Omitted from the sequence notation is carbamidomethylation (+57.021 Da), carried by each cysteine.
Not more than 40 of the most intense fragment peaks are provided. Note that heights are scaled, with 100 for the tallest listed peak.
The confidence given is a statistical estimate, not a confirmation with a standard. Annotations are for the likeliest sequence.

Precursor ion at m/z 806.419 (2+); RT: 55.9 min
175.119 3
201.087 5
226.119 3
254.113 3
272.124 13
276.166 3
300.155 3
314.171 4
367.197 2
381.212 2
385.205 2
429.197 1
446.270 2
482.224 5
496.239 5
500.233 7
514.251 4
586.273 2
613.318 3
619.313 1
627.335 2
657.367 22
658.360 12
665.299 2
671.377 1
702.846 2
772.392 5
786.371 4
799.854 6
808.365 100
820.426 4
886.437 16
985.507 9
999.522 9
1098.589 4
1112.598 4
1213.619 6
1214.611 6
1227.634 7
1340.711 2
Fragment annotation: nothing assigned
What it could be: unassigned
Precursor neutral mass: 1610.823 Da

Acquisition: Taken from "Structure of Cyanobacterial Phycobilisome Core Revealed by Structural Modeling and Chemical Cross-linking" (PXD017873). The specimen is from Synechocystis sp. PCC 6803 substr. GT-S. Sample conditions: treatment: BS3 chemical cross-linking. Proteolysis: trypsin. Instrument | Q Exactive HF.